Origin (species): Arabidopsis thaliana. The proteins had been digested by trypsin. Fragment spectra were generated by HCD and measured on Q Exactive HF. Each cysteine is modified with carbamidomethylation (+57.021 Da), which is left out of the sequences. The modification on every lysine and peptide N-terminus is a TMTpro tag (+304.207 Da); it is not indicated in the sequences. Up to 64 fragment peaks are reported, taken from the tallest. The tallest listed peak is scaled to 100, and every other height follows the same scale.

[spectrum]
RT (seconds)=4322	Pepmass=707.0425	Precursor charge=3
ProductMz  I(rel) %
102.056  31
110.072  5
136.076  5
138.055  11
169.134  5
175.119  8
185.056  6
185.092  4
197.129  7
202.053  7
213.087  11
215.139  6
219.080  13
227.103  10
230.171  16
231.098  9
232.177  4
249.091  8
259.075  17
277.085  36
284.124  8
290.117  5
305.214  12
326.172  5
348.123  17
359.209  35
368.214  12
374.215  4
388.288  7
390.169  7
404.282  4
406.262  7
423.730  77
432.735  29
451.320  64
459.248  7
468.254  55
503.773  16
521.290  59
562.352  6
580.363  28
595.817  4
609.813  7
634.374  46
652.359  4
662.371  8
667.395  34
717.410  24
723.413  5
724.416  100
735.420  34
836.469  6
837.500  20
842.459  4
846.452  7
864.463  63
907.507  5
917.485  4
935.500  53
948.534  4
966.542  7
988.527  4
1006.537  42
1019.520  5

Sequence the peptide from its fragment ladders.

From precursor m/z 707.0425 and charge 3+, the neutral mass comes to 2118.106 Da.

Take water plus a proton (19.018) as the start and read the y series from the C-terminus:
y1 451.320: +432.302 = K(+304.21)
y2 580.363: +129.043 = E
y3 667.395: +87.032 = S
y4 724.416: +57.021 = G
y5 837.500: +113.084 = L/I
y6 966.542: +129.042 = E
Going from the last y ion to the whole peptide (MH+): 1152.57 = a gap, not read here

From a start of one proton (1.007), the b ions read from the N-terminal end:
b1 406.262: +405.255 = T with the terminal +304.21
b2 521.290: +115.028 = D
b3 634.374: +113.084 = L/I
b4 735.420: +101.046 = T
b5 864.463: +129.043 = E
b6 935.500: +71.037 = A
b7 1006.537: +71.037 = A

Given the precursor mass, the b ion at 1006.537 and the y ion at 966.542 break bonds that are 147.04 apart: M(+15.99)

Match = TDITEAAM(+15.99)ELGSEK, mass (calc.) = 2118.101 Da. These steps cannot tell L from I.

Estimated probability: 0.99
Matched peaks: 724.416 y4; 451.320 y1; 864.463 b5; 521.290 b2; 935.500 b6; 634.374 b3; 1006.537 b7; 277.085 internal M(+15.99)E; 667.395 y3; 735.420 b4; 102.056 Imm-E; 580.363 y2; 717.410 b4-H2O; 837.500 y5; 259.075 internal M(+15.99)E-H2O; 348.123 internal AM(+15.99)E; 219.080 internal AM(+15.99); 305.214 intact tag; 213.087 internal TE-H2O; 231.098 internal TE; 249.091 internal M(+15.99)E-CO; 846.452 b5-H2O; 406.262 b1; 966.542 y6; 390.169 internal M(+15.99)EL; 197.129 internal IT-H2O; 836.469 a5; 562.352 y2-H2O; 215.139 internal IT; 290.117 internal AAM(+15.99); 907.507 a6; 917.485 b6-H2O; 988.527 b7-H2O; 948.534 y6-H2O